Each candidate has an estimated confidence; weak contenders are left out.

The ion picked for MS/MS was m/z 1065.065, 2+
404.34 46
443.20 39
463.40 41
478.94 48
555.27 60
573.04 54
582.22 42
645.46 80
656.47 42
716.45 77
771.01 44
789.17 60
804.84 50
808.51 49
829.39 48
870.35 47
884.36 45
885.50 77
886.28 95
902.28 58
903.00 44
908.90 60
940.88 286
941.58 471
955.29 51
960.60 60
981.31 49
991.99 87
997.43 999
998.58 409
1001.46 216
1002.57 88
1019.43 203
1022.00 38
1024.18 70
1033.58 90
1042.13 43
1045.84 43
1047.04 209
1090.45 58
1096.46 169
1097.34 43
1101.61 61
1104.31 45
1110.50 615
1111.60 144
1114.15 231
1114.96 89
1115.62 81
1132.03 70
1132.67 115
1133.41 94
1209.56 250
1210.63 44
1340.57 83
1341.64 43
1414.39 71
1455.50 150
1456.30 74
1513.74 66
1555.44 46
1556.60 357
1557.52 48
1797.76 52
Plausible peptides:
1) M[Oxidation]TPNITDMVIPAIAAIEGGAK (0.90)
Calculated mass: 2128.0908 Da; Intensity explained: 60%; Bond coverage: 11 of 20; Protein: Dihydroorotate dehydrogenase B (NAD(+)), catalytic subunit (preA, A0A136WDB8); Residues: 176-196; Observed mass: 2128.115 Da
Annotation: y7 645.46, y8 716.45, y9 829.39, y11 997.43, y12 1110.50, y13 1209.56, y14 1340.57, y15 1455.50, y16 1556.60, y19++ 940.88, b5 573.04, b7 789.17, b9 1019.43, b10 1132.67, b17 1797.76, b5-H2O 555.27, b8-H2O 902.28, b9-H2O 1001.46, y11 isotope 998.58, b9-H2O isotope 1002.57, y12 isotope 1111.60, y13 isotope 1210.63, y14 isotope 1341.64, y15 isotope 1456.30, y16 isotope 1557.52

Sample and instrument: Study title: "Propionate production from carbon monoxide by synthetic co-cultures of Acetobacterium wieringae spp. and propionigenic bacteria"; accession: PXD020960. Species in the dataset: Acetobacterium wieringae and Anaerotignum neopropionicum DSM 3847. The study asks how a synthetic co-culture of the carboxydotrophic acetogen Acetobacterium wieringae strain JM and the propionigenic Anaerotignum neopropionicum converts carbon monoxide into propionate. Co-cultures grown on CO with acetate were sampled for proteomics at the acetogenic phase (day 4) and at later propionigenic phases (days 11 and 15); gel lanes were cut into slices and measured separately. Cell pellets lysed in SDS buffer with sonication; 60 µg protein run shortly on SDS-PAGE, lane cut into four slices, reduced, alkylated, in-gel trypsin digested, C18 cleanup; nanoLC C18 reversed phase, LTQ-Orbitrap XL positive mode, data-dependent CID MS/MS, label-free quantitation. Experimental condition: strain: Acetobacterium wieringae strain JM + Anaerotignum neopropionicum DSM 3847; material: cell pellet; treatment: carbon monoxide with 20 mM acetate; medium: basal medium with 1 mM formate, 0.1 g/L yeast extract, 20 mM acetate, CO/N2/CO2 (50:30:20) headspace; time: day 15; extract: SDS lysate, in-gel trypsin digest; fraction: gel slice 2. Protein digestion was performed with trypsin. The fragments were produced by CID. Fragment m/z values are accurate only to about 0.5.